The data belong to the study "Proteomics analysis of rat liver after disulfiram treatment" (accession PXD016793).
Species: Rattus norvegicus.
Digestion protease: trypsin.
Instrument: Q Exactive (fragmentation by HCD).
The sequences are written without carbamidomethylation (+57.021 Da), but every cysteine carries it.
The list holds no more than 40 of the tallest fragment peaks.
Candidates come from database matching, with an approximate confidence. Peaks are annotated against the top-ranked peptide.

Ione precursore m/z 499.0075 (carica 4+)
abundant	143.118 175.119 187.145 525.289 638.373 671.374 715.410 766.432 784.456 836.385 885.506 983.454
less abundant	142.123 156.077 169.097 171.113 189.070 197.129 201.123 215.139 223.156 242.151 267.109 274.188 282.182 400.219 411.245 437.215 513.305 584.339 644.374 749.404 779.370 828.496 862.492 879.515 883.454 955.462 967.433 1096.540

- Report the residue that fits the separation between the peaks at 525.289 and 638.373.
  For a gap of 113.084, the match is leucine or isoleucine (L/I), with residue mass 113.084.

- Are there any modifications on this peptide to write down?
  No, there is none to report.

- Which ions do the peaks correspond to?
  175.119 (y1), 189.070 (b2), 274.188 (y2), 411.245 (y3), 437.215 (GLEH internal), 525.289 (y4), 638.373 (y5), 749.404 (y6-NH3), 766.432 (y6), 862.492 (y7-NH3), 879.515 (y7), 967.433 (b9)

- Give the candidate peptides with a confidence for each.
  MGLEHIDNGFLQLNHVR
Confidence in the match: firm
Other contenders: none close

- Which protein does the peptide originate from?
  Peroxisomal acyl-coenzyme A oxidase 2 (Acox2, P97562), residues 245 to 261.

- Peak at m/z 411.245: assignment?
  The ion y3 gives the peak at m/z 411.245; it corresponds to the last 3 residues (HVR), charge 1+.

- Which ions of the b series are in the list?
  b2 and b9.

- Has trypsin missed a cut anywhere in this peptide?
  Missed sites: 0.